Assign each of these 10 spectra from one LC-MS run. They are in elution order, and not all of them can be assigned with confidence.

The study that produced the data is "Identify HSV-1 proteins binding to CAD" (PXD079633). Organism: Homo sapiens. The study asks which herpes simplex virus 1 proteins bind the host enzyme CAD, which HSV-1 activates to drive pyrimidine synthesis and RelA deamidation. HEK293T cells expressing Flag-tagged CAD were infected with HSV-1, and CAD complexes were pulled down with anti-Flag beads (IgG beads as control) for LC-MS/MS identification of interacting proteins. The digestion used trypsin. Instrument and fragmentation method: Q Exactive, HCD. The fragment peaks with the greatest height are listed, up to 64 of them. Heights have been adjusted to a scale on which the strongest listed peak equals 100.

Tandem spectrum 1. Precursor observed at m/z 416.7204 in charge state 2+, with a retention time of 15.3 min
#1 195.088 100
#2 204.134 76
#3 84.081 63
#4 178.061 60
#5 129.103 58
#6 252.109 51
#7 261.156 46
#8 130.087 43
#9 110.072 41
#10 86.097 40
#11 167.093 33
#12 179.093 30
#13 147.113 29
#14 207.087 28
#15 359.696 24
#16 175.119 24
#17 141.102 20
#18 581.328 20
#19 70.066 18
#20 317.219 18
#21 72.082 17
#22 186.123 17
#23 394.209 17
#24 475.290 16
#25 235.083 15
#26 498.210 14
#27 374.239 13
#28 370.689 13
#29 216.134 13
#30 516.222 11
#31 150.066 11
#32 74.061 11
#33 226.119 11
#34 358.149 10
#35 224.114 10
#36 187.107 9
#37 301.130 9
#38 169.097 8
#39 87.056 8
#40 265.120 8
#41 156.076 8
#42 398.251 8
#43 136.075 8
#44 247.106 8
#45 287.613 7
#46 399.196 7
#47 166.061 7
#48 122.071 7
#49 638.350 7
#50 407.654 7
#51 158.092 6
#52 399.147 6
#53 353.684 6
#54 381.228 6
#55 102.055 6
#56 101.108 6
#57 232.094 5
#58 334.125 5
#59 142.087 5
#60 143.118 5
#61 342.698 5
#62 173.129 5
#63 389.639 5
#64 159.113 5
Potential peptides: no reliable match
Observed mass: 831.426 Da

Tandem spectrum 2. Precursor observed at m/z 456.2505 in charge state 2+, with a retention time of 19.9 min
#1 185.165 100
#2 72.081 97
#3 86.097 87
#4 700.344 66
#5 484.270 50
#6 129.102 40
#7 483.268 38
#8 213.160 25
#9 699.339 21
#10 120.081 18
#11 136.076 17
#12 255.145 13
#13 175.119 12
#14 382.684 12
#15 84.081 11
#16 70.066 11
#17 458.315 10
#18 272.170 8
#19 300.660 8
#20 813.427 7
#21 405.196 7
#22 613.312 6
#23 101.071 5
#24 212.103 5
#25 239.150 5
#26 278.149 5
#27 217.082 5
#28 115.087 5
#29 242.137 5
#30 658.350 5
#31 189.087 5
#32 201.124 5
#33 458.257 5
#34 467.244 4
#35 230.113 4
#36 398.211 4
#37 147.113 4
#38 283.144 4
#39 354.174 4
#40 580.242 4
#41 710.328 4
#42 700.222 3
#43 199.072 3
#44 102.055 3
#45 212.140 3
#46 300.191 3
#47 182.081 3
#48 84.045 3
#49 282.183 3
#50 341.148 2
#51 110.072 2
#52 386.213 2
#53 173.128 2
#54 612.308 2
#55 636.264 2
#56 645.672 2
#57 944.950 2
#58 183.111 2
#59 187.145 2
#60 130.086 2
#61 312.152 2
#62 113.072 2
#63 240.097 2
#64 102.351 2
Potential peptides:
* VLSEPNPR, very strong, 99%
Mods: none
Precursor error: -0.9 ppm
Cleavages seen: 6 of 7
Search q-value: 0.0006
Source protein: Multifunctional protein CAD (CAD, P27708)
Residues: 239-246
Organism: Homo sapiens
Observed mass: 910.486 Da
Identified fragments: 70.066 [imm. P] | 72.081 [imm. V] | 84.045 [imm. E-H2O] | 86.097 [imm. L/I] | 102.055 [imm. E] | 173.128 [internal LS-CO] | 175.119 [y1] | 183.111 [internal LS-H2O] | 185.165 [a2] | 189.087 [internal SE-CO] | 199.072 [internal SE-H2O] | 201.124 [internal LS] | 212.103 [internal PN] | 213.160 [b2] | 217.082 [internal SE] | 242.137 [y4++] | 255.145 [y2-NH3] | 272.170 [y2] | 282.183 [b3-H2O] | 300.191 [b3] | 341.148 [internal EPN] | 386.213 [y3] | 483.268 [y4] | 612.308 [y5] | 699.339 [y6]

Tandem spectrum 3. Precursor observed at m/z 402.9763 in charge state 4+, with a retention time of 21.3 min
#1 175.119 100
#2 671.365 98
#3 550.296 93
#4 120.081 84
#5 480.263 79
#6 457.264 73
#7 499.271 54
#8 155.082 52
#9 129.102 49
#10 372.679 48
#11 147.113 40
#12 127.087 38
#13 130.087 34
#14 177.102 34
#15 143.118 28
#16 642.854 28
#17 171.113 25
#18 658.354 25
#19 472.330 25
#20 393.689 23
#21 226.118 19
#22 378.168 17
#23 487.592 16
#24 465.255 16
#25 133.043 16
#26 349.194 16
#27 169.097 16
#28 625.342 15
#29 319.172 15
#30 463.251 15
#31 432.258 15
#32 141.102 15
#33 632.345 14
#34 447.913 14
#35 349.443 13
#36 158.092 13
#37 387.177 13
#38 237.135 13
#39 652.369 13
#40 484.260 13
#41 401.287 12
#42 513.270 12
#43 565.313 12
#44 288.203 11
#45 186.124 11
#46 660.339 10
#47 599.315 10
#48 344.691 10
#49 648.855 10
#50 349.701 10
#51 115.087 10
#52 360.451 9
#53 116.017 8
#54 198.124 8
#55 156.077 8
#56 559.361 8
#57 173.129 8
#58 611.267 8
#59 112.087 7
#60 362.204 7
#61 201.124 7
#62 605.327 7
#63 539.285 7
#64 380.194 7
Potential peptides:
* LGPGK(+57.02)GEVRPELGSR, weak, 60%
* (+57.02)-LGPGKGEVRPELGSR, very weak, 10%
* something else, very weak, 30%
Observed mass: 1607.876 Da
Identified fragments for the first candidate: 112.087 [imm. R-NH3] | 127.087 [internal GP-CO] | 143.118 [a2] | 155.082 [internal GP] | 158.092 [y1-NH3] | 171.113 [b2] | 175.119 [y1] | 319.172 [y3] | 360.451 [y13++++] | 432.258 [y4] | 447.913 [y12+++] | 457.264 [y8++] | 480.263 [y13+++] | 499.271 [y14+++] | 513.270 [y9-NH3++] | 550.296 [y10++] | 642.854 [y11++] | 658.354 [y6] | 671.365 [y12++]

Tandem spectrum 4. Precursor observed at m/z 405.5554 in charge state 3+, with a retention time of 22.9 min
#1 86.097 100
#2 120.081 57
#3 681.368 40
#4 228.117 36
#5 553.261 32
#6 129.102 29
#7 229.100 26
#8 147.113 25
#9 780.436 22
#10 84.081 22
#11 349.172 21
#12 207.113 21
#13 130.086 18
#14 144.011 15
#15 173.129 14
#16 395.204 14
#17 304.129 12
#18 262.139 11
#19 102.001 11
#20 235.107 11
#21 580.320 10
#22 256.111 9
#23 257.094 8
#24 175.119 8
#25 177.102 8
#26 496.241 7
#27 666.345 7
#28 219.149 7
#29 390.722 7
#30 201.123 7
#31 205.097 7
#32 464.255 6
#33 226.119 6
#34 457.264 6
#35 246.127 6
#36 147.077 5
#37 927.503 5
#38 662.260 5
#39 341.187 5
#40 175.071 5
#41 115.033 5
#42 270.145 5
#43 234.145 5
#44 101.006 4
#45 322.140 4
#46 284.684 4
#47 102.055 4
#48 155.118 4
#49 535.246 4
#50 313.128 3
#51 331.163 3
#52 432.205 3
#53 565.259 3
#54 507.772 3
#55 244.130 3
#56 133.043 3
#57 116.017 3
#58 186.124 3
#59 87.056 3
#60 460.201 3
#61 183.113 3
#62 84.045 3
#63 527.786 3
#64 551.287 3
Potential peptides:
* LSSFVTK(+57.02)GYR, moderate, 75%
* something else, very weak, 25%
Observed mass: 1213.644 Da
Identified fragments: 86.097 [imm. L/I] | 120.081 [imm. F] | 147.077 [internal SS-CO] | 173.129 [a2] | 175.071 [internal SS] | 175.119 [y1] | 183.113 [b2-H2O] | 201.123 [b2] | 207.113 [internal SF-CO] | 235.107 [internal SF] | 270.145 [b3-H2O] | 304.129 [internal SSF-H2O] | 322.140 [internal SSF] | 341.187 [y5++] | 390.722 [y6++] | 395.204 [y3] | 464.255 [y7++] | 507.772 [y8++] | 551.287 [y9++] | 580.320 [y4] | 681.368 [y5] | 780.436 [y6] | 927.503 [y7]

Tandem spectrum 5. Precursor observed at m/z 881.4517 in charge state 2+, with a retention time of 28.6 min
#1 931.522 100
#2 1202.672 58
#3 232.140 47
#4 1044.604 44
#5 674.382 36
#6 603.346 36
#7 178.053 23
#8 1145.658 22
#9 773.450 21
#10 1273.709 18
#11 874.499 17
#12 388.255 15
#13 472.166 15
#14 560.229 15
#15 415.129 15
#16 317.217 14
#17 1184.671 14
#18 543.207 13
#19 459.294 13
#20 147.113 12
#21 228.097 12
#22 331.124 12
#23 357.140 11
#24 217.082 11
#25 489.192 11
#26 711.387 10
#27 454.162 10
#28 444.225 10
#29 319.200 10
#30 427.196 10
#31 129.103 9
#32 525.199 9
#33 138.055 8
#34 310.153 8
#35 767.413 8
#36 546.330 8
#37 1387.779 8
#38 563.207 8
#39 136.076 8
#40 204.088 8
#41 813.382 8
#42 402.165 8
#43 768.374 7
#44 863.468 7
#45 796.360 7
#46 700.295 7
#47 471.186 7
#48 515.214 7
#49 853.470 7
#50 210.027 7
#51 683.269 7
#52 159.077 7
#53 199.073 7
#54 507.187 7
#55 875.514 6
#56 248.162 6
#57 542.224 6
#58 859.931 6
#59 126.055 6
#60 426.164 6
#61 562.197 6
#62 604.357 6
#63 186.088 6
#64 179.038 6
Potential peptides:
* ASSENAGTLGTVAGSAAGLK, very strong, 99%
Mods: none
Precursor error: -0.9 ppm
Cleavages seen: 15 of 19
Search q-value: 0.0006
Source protein: Multifunctional protein CAD (CAD, P27708)
Residues: 1537-1556
Organism: Homo sapiens
Observed mass: 1760.889 Da
Identified fragments: 129.103 [y1-H2O] | 147.113 [y1] | 159.077 [b2] | 186.088 [internal NA] | 199.073 [internal SE-H2O] | 217.082 [internal SE] | 228.097 [b3-H2O] | 317.217 [y3] | 331.124 [internal SEN] | 357.140 [b4-H2O] | 388.255 [y4] | 459.294 [y5] | 471.186 [b5-H2O] | 472.166 [b5-NH3] | 489.192 [b5] | 542.224 [b6-H2O] | 543.207 [b6-NH3] | 546.330 [y6] | 560.229 [b6] | 603.346 [y7] | 674.382 [y8] | 700.295 [b8-H2O] | 773.450 [y9] | 813.382 [b9-H2O] | 874.499 [y10] | 931.522 [y11] | 1044.604 [y12] | 1145.658 [y13] | 1184.671 [y14-H2O] | 1202.672 [y14] | 1273.709 [y15]

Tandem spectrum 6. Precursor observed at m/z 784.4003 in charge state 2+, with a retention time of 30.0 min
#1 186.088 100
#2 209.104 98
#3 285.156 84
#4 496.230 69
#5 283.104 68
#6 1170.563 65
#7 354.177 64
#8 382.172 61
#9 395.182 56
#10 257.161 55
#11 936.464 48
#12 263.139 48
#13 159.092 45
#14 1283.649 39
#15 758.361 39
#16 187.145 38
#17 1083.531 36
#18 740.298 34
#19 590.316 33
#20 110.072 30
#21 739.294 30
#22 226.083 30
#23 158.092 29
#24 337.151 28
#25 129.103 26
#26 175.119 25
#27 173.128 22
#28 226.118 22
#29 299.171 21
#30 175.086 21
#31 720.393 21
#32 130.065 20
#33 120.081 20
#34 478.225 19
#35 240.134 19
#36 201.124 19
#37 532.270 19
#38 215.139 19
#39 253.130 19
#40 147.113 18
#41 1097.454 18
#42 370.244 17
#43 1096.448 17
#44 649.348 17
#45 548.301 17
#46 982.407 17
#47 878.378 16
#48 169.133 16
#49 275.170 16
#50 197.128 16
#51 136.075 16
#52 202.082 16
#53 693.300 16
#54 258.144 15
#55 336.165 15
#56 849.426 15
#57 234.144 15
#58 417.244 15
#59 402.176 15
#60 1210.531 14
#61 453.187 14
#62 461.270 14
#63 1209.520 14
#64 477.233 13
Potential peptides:
* GGAVLSFSEATSSVQK, very strong, 99%
Mods: none
Precursor error: -1.9 ppm
Cleavages seen: 12 of 15
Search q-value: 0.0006
Source protein: Multifunctional protein CAD (CAD, P27708)
Residues: 1988-2003
Organism: Homo sapiens
Observed mass: 1566.786 Da
Identified fragments: 120.081 [imm. F] | 129.103 [y1-H2O] | 147.113 [y1] | 158.092 [a3] | 186.088 [b3] | 257.161 [y2-H2O] | 258.144 [y2-NH3] | 275.170 [y2] | 285.156 [b4] | 461.270 [y4] | 548.301 [y5] | 649.348 [y6] | 720.393 [y7] | 849.426 [y8] | 936.464 [y9] | 1083.531 [y10] | 1170.563 [y11] | 1283.649 [y12]

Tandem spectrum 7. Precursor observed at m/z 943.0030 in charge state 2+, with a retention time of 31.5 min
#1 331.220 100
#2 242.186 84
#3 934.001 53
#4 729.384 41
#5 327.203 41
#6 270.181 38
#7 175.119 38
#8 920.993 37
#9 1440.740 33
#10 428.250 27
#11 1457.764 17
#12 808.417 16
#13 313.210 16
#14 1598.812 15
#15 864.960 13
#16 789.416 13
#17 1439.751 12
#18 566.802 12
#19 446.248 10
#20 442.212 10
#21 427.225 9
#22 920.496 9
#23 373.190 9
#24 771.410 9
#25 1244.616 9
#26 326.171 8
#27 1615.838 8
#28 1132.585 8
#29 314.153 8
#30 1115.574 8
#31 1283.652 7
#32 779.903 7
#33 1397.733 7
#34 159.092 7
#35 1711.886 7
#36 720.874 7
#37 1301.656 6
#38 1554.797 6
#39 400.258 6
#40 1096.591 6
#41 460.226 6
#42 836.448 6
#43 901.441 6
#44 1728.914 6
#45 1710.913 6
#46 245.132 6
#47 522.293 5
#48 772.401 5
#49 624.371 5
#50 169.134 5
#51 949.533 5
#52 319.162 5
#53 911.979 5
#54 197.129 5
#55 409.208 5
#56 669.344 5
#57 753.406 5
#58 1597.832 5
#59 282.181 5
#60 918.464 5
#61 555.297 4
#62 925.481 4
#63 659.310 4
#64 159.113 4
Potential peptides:
* (+57.02)-VLGTPVETIELTEDRR, strong, 85%
* something else, very weak, 15%
Mods: carbamidomethylation on the N-terminus
Precursor error: -2.0 ppm
Cleavages seen: 11 of 15
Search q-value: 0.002
Source protein: Multifunctional protein CAD (CAD, P27708)
Residues: 501-516
Organism: Homo sapiens
Observed mass: 1883.991 Da
Identified fragments: 169.134 [internal PV-CO] | 175.119 [y1] | 197.129 [internal PV] | 242.186 [a2] | 270.181 [b2] | 313.210 [y2-H2O] | 326.171 [internal PVE] | 327.203 [b3] | 331.220 [y2] | 400.258 [a4] | 428.250 [b4] | 446.248 [y3] | 566.802 [y9++] | 624.371 [b6] | 659.310 [y5-NH3] | 669.344 [internal PVETIE] | 720.874 [y12-NH3++] | 729.384 [y12++] | 753.406 [b7] | 771.410 [y6-H2O] | 772.401 [y6-NH3] | 779.903 [y13++] | 789.416 [y6] | 808.417 [y14++] | 836.448 [b8-H2O] | 864.960 [y15++] | 901.441 [y7-NH3] | 918.464 [y7] | 934.001 [p-H2O++] | 949.533 [b9-H2O] | 1096.591 [b10] | 1115.574 [y9-NH3] | 1132.585 [y9] | 1244.616 [y10-NH3] | 1439.751 [b13] | 1440.740 [y12-NH3] | 1457.764 [y12] | 1554.797 [b14] | 1597.832 [y14-H2O] | 1598.812 [y14-NH3] | 1615.838 [y14] | 1710.913 [b15] | 1711.886 [y15-NH3] | 1728.914 [y15]

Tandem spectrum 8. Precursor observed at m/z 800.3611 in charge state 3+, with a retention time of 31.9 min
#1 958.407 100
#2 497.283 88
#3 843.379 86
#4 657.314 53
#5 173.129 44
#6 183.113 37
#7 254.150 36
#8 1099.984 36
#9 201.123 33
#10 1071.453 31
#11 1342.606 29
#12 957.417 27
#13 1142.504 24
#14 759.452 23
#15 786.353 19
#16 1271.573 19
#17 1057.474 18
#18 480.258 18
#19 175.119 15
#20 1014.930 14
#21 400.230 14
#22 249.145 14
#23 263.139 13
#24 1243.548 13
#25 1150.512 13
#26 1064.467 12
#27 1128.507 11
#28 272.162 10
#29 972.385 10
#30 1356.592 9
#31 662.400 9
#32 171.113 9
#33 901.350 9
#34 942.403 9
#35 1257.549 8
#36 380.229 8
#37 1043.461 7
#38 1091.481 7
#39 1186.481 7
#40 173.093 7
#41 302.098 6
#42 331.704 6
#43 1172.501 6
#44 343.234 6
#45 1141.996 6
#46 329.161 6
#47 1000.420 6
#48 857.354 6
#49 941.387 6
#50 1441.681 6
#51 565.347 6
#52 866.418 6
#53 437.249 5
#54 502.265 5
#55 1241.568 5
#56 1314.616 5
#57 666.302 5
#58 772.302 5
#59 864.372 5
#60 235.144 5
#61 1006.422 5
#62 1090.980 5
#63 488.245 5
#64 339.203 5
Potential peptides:
* VTAVDWH(+57.02)FEEAVDGEC(+57.02)PPQR, strong, 85%
* something else, very weak, 15%
Mods: carbamidomethylation on H7 and carbamidomethylation on C16
Precursor error: -1.4 ppm
Cleavages seen: 17 of 19
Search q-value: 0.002
Source protein: Multifunctional protein CAD (CAD, P27708)
Residues: 1359-1378
Organism: Homo sapiens
Observed mass: 2398.061 Da
Identified fragments: 171.113 [internal AV] | 173.093 [internal TA] | 173.129 [a2] | 175.119 [y1] | 183.113 [b2-H2O] | 201.123 [b2] | 249.145 [y4++] | 254.150 [b3-H2O] | 272.162 [b3] | 302.098 [internal DGE] | 329.161 [y5++] | 400.230 [y3] | 480.258 [y4-NH3] | 497.283 [y4] | 657.314 [y5] | 786.353 [y6] | 843.379 [y7] | 864.372 [y14++] | 866.418 [b7] | 941.387 [y8-NH3] | 957.417 [y15++] | 958.407 [y8] | 1000.420 [b17++] | 1006.422 [y16-NH3++] | 1014.930 [y16++] | 1057.474 [y9] | 1064.467 [y17++] | 1090.980 [y18-H2O++] | 1091.481 [y18-NH3++] | 1099.984 [y18++] | 1128.507 [y10] | 1141.996 [y19-NH3++] | 1150.512 [y19++] | 1257.549 [y11] | 1271.573 [b10] | 1314.616 [a11] | 1342.606 [b11] | 1441.681 [b12]

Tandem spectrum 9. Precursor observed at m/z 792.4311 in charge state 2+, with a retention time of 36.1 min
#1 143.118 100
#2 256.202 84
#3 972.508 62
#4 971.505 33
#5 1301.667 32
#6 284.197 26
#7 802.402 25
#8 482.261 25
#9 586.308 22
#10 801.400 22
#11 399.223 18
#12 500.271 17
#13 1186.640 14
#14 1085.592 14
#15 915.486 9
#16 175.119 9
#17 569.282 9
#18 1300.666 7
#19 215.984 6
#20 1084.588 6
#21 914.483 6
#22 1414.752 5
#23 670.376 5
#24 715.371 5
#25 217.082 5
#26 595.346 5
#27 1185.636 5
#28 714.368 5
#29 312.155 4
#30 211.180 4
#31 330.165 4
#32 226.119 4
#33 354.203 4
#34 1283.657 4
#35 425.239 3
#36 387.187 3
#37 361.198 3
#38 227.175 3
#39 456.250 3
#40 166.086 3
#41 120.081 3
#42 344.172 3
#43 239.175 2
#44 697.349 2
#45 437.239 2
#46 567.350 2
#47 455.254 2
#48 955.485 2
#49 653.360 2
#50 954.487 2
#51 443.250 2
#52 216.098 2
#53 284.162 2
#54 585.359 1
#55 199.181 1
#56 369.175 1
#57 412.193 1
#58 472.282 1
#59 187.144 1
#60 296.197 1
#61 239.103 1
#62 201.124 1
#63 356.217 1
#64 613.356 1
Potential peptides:
* (+57.02)-LLDTIGISQPQWR, moderate, 75%
* something else, very weak, 25%
Observed mass: 1582.848 Da
Identified fragments: 143.118 [a1] | 175.119 [y1] | 201.124 [internal IS] | 216.098 [internal SQ] | 217.082 [internal DT] | 226.119 [internal QP] | 256.202 [a2] | 284.197 [b2] | 312.155 [internal LDT-H2O] | 330.165 [internal LDT] | 344.172 [y2-NH3] | 361.198 [y2] | 387.187 [internal DTIG] | 399.223 [b3] | 443.250 [internal LDTI] | 482.261 [b4-H2O] | 500.271 [b4] | 569.282 [y4-NH3] | 585.359 [a5] | 586.308 [y4] | 595.346 [b5-H2O] | 613.356 [b5] | 670.376 [b6] | 714.368 [y5] | 801.400 [y6] | 914.483 [y7] | 954.487 [y8-NH3] | 955.485 [y8-NH3 13C] | 971.505 [y8] | 1084.588 [y9] | 1185.636 [y10] | 1300.666 [y11]

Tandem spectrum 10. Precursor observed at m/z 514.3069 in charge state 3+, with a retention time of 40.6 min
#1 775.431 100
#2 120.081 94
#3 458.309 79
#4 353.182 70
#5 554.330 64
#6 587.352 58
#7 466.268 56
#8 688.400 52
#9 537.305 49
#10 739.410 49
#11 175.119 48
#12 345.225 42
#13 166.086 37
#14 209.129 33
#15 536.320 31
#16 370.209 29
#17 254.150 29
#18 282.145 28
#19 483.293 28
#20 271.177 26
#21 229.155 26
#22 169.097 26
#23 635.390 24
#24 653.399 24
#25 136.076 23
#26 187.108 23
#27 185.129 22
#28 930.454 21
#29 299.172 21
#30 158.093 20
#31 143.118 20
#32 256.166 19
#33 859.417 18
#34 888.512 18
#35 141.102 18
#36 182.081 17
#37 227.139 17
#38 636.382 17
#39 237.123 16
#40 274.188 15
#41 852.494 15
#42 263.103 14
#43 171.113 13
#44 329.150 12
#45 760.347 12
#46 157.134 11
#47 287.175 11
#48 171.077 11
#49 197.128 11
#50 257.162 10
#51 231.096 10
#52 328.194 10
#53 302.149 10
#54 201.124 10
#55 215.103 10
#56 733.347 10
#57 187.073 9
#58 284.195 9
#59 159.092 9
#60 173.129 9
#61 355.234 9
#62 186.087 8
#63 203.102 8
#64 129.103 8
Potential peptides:
* (+57.02)-QIALAVLSTELAVR, moderate, 65%
* something else, very weak, 35%
Observed mass: 1539.899 Da
Identified fragments: 143.118 [internal AV-CO] | 157.134 [internal IA-CO] | 158.093 [a1] | 171.113 [internal AV] | 173.129 [internal LS-CO] | 175.119 [y1] | 185.129 [internal IA] | 186.087 [b1] | 201.124 [internal LS] | 203.102 [internal TE-CO] | 231.096 [internal TE] | 256.166 [internal ALA] | 257.162 [y2-NH3] | 271.177 [a2] | 274.188 [y2] | 282.145 [b2-NH3] | 284.195 [internal LAV] | 299.172 [b2] | 328.194 [y3-NH3] | 345.225 [y3] | 353.182 [b3-NH3] | 355.234 [internal ALAV] | 370.209 [b3] | 458.309 [y4] | 466.268 [b4-NH3] | 483.293 [b4] | 536.320 [b5-H2O] | 537.305 [b5-NH3] | 554.330 [b5] | 587.352 [y5] | 635.390 [b6-H2O] | 653.399 [b6] | 688.400 [y6] | 775.431 [y7] | 888.512 [y8]